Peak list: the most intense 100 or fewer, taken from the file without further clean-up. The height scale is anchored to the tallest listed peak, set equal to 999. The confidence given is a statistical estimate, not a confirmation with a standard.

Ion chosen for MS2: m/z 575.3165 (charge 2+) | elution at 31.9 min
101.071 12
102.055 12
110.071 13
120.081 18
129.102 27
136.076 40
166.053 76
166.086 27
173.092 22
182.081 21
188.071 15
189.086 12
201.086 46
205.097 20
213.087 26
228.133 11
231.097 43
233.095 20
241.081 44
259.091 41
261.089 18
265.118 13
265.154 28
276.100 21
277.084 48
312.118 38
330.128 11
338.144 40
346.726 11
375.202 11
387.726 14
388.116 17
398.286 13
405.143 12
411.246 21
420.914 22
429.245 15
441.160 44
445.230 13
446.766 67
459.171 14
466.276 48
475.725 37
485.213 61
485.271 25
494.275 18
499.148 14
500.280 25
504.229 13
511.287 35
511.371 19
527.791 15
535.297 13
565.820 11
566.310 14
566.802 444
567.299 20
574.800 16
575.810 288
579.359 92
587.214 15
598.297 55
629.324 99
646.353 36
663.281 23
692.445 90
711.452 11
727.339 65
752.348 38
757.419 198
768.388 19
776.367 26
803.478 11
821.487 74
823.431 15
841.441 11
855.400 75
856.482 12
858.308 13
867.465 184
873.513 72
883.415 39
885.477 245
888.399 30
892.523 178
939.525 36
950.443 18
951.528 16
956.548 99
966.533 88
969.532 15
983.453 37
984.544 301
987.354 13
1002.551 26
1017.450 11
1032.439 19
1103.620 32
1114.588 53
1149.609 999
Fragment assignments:
166.086	y1
265.154	y2
500.280	b4
629.324	b5
757.419	b6
885.477	b7
984.544	b8
375.202	y3-18
867.465	b7-18
966.533	b8-18
956.548	a8
566.310	precursor-18^2+
566.802	precursor-17^2+
485.271	int. EKQV
101.071	immonium Q
102.055	immonium E
120.081	immonium F
567.299	precursor-17^2+ isotope
Peptide call: RETLEKQVF (good, 95%)
Formula: C51H84N14O16 | Error: -0.5 ppm | Share of listed intensity explained: 33% | Cleavages seen: 5 of 8 | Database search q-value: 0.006 | Precursor neutral mass: 1148.618 Da
Apparently also in the isolation window: EEAEIIRKY (2+), giving y1 182.081, b2 259.091, b3 330.128, b4 459.171, y3 466.276, y4 579.359, y5 692.445, y6 821.487, b7 841.441, y7 892.523, b8 969.532

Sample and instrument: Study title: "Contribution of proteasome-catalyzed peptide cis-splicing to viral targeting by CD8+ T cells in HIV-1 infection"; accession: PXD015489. The analysed material came from Homo sapiens. Recorded for this sample: strain: C8166; material: T cell line cells; treatment: HIV-1 IIIB infection; extract: HLA class I-bound peptides (W6/32 immunoprecipitation). No protease was added before measurement. Recorded on Orbitrap Fusion Lumos.